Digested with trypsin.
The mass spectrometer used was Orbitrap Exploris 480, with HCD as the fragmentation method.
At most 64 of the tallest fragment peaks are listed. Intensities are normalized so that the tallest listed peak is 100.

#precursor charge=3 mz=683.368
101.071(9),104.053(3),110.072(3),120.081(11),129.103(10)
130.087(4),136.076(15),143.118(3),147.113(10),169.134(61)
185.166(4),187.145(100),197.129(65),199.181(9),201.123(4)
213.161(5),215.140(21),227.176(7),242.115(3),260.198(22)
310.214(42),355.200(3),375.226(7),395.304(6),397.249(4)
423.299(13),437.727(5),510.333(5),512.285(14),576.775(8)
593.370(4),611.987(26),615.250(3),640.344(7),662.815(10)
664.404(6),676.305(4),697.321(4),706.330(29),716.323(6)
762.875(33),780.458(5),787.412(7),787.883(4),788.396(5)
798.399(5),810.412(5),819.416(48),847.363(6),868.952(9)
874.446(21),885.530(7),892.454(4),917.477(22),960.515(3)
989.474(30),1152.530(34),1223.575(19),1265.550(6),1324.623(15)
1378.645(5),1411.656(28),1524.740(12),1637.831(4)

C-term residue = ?
It is lysine (K).

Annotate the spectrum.
y1 +K at 147.113; y2 +L at 260.198; y3 +D at 375.226; y4 +H at 512.285; y5 +Q at 640.344; y6 +F at 787.412; y7 +S at 874.446; y7^2 at 437.727; y8 +D at 989.474; y9 +Y at 1152.530; y9^2 at 576.775; y10 +A at 1223.575; y11 +T at 1324.623; y11^2 at 662.815; y12 +S at 1411.656; y12^2 at 706.330; y13 +L at 1524.740; y13^2 at 762.875; y14 +I at 1637.831; y14^2 at 819.416; y15^2 +V at 868.952; y16^2 +P at 917.477; y16^3 at 611.987; b2 +TL at 215.140; y1-18 at 129.103; y1-17 at 130.087; y12-18^2 at 697.321; y14-18^2 at 810.412; b2-18 at 197.129; a2 at 187.145; int. VI-28 at 185.166; int. IL-28 at 199.181; int. LS at 201.123; int. VI at 213.161; int. IL at 227.176; int. LPV at 310.214; int. LPVI at 423.299; int. PVILS at 510.333; Imm-Q at 101.071; Imm-H at 110.072; Imm-F at 120.081; Imm-Y at 136.076

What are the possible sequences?
TLPVILSTAYDSFQHDLK
Chance of being right: 99%